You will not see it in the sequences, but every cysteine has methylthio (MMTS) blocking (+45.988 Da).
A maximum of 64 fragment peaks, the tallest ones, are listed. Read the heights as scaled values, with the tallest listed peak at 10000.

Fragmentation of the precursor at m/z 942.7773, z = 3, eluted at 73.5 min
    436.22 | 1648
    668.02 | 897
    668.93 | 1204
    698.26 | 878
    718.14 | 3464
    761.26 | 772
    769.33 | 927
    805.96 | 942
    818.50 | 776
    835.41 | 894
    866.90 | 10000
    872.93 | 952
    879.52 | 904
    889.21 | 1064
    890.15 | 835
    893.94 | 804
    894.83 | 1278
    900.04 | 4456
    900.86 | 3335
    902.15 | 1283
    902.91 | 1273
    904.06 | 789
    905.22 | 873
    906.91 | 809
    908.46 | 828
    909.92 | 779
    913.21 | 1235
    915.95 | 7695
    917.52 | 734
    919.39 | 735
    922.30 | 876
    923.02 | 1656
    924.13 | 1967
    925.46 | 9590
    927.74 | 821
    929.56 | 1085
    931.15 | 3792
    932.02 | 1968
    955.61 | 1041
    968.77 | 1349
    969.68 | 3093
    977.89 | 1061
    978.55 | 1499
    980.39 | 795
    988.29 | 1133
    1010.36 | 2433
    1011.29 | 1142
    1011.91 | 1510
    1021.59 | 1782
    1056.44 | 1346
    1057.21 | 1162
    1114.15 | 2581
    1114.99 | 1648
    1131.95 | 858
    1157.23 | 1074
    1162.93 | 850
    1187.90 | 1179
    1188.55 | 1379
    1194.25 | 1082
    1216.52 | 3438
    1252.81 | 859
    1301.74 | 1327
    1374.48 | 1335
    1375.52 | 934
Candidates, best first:
#1 QPVAGFDASPVFHVSNYPEFISM[Oxidation]DR, probability 0.90
Calculated monoisotopic mass: 2825.3119 Da
Backbone bonds with an ion: 9 of 24
Protein match: C-type LECtin (hrg-11.2, Q19853)
Labelled peaks: 913.21 (y7), 1010.36 (y8), 1374.48 (y11), 805.96 (y13(2+)), 879.52 (y14(2+)), 977.89 (y16(2+)), 1056.44 (y18(2+)), 1114.15 (y19(2+)), 1187.90 (y20(2+)), 436.22 (b5-17), 698.26 (b7-17), 769.33 (b8-17), 761.26 (b15-18(2+)), 818.50 (b16-18(2+)), 900.04 (y24(3+) or b17-18(2+)), 1216.52 (b12 or y21(2+)), 1011.29 (y8 13C), 1375.52 (y11 13C)

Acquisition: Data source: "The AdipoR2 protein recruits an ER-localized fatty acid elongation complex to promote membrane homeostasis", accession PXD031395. Species in the dataset: Caenorhabditis elegans and Homo sapiens. Recorded for this sample: material: whole worms; genotype: HA::PAQR-2 (endogenous tag); extract: anti-HA immunoprecipitate; method: Orbitrap Fusion, CID ion trap. The enzyme used for digestion was trypsin. Acquired with CID fragmentation. MS2 resolution: low (0.5 m/z tolerance).